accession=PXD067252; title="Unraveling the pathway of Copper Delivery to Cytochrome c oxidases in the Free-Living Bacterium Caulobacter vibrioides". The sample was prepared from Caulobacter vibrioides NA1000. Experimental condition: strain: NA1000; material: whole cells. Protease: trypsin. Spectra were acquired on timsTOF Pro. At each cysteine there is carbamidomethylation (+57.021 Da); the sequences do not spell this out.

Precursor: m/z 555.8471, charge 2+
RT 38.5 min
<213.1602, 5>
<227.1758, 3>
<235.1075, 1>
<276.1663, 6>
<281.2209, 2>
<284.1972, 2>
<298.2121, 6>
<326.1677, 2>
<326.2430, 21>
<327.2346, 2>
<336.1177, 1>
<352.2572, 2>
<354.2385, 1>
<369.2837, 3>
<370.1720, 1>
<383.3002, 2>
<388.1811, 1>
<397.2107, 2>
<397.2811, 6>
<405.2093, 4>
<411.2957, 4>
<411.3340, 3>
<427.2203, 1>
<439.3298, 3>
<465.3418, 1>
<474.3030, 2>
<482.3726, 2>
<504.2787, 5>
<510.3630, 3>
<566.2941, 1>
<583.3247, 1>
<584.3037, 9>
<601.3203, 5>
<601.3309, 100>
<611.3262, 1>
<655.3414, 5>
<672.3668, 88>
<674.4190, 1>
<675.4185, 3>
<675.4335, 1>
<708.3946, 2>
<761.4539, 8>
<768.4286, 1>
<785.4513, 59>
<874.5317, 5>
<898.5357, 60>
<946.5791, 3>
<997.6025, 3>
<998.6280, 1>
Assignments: 276.1663 (y2 +TR) | 405.2093 (y3 +E) | 504.2787 (y4 +V) | 601.3309 (y5 +P) | 672.3668 (y6 +A) | 785.4513 (y7 +L) | 898.5357 (y8 +L) | 997.6025 (y9 +V) | 213.1602 (b2 +LV) | 326.2430 (b3 +L) | 439.3298 (b4 +L) | 510.3630 (b5 +A) | 388.1811 (y3-NH3) | 583.3247 (y5-H2O) | 584.3037 (y5-NH3) | 655.3414 (y6-NH3) | 768.4286 (y7-NH3) | 411.3340 (a4) | 482.3726 (a5) | 227.1758 (int. LL) | 298.2121 (int. LLA) | 397.2107 (int. APVE) | 397.2811 (int. VLLA) | 427.2203 (int. PVET)
ID: LVLLAPVETR (99%)
Chemical formula: C51H91N13O14
Calculated mass: 1109.6808 Da
Bonds covered: 8 of 9
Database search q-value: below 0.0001
Source protein: N-succinylarginine dihydrolase 2 (astB2, Q9A7W1)
Observed mass: 1109.680 Da
Order not shown by the fragments: T9-R10